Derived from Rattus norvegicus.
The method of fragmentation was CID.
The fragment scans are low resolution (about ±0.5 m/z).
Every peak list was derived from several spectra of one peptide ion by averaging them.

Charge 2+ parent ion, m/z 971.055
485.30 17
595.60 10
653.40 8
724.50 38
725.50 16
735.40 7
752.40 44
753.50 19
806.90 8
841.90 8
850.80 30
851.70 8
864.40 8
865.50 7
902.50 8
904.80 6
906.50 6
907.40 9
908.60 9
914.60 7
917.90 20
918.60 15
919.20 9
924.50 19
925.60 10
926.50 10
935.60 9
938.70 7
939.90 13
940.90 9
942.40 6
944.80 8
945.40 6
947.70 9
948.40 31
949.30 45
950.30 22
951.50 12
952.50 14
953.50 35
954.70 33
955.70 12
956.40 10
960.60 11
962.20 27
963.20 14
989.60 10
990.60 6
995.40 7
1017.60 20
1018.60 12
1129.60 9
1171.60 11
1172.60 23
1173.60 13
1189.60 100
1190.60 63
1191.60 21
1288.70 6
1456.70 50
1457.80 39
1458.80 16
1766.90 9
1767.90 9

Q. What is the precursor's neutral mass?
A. 1940.095 Da, where the mass equals 2 times (m/z − 1.00728).

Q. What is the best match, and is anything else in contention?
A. LQSRPAVPPAPGPGQVTLR (99%)

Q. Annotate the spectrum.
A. {"y9": 924.50, "y10": 995.40, "y12": 1189.60, "y12++": 595.60, "y13": 1288.70, "y15": 1456.70, "y16++": 806.90, "y17++": 850.80, "y18++": 914.60, "b4": 485.30, "b6": 653.40, "b7": 752.40, "b10": 1017.60, "b12": 1171.60, "b18": 1766.90, "y9-H2O": 906.50, "y9-NH3": 907.40, "y12-NH3": 1172.60, "b7-NH3": 735.40, "a7": 724.50, "a10": 989.60, "p-H2O++": 962.20, "b7 isotope": 753.50, "y9 isotope": 925.60, "b10 isotope": 1018.60, "y12-NH3 isotope": 1173.60, "y12 isotope": 1190.60, "y15 isotope": 1457.80, "b18 isotope": 1767.90}